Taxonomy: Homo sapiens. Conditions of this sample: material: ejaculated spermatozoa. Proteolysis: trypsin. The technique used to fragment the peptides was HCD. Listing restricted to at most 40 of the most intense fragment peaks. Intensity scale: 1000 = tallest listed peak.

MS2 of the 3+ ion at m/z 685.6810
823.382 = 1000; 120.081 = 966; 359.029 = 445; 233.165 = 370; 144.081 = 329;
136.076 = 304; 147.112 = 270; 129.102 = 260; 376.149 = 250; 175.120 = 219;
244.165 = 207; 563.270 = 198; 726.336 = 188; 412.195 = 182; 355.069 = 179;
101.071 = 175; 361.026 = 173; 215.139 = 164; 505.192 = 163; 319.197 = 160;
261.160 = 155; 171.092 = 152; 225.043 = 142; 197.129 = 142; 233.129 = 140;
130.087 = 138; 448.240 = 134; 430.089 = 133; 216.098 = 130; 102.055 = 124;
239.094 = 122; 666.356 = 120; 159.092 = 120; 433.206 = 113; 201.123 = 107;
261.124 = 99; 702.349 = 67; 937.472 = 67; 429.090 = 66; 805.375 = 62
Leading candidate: FLGDLSSLSQALPYDETAK
How sure: 0.90
Modified residues: none
Formula: C92H143N21O32
Calculated monoisotopic mass: 2054.0208 Da
Matched intensity: 67%
Bonds covered: 8 of 18
Protein: Protein MROH8 (MROH8, Q9H579)
Observed mass: 2054.021 Da
Annotation:
- imm. Q, 101.071
- imm. E, 102.055
- imm. F, 120.081
- y1-H2O, 129.102
- y1-NH3, 130.087
- imm. Y, 136.076
- y1, 147.112
- y2-NH3, 201.123
- internal SQ, 216.098
- internal PY-CO, 233.129
- a2, 233.165
- internal PY, 261.124
- b2, 261.160
- y3, 319.197
- internal PYD, 376.149
- y7 2+, 412.195
- b4, 433.206
- y4, 448.240
- internal PYDE, 505.192
- y5, 563.270
- b7-H2O, 702.349
- y6, 726.336
- y7-H2O, 805.375
- y7, 823.382